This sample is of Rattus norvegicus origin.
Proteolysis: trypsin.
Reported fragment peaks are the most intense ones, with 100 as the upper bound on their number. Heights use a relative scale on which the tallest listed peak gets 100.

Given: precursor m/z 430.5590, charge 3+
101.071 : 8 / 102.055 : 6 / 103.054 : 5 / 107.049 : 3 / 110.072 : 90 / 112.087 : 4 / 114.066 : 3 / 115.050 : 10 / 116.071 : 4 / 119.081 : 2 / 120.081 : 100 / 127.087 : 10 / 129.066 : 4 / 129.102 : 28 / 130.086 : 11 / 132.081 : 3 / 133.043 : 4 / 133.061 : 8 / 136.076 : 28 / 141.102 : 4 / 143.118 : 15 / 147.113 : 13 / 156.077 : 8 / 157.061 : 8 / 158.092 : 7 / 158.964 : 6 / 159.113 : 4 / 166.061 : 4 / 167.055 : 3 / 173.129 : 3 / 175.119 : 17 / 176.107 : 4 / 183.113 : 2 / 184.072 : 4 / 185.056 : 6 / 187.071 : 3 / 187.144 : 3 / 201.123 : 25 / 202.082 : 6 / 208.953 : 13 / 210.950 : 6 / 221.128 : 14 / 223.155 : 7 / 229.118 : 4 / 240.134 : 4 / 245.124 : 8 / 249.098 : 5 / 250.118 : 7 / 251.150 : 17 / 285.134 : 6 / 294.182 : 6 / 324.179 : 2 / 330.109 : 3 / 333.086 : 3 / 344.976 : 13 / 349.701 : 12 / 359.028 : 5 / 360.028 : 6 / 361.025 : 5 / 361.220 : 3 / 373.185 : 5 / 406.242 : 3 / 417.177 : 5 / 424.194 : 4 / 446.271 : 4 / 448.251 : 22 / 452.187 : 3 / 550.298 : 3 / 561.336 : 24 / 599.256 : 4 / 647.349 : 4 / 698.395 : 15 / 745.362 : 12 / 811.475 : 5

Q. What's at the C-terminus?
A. Arginine, symbol R.

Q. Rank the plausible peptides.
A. SNNYLHLSVSR
Probability: 99%

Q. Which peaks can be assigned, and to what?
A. 110.07 -> imm H | 136.08 -> imm Y | 561.34 -> y5 | 448.25 -> y4 | 175.12 -> y1 | 698.40 -> y6 | 349.70 -> y6++ | 245.12 -> y2-NH3 | 158.09 -> y1-NH3 | 202.08 -> b2 | 185.06 -> b2-NH3 | 811.48 -> y7 | 184.07 -> b2-H2O | 112.09 -> imm R-NH3 | 406.24 -> y7++ | 361.22 -> y3

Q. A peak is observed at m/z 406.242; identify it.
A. You are looking at y7++ at m/z 406.242, which corresponds to the last 7 residues (LHLSVSR), charge 2+.

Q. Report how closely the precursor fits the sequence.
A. The expected m/z is 430.5581, making the error +2.1 ppm.

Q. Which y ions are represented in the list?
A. y1, y3, y4, y5, y6 and y7.

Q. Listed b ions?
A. b2.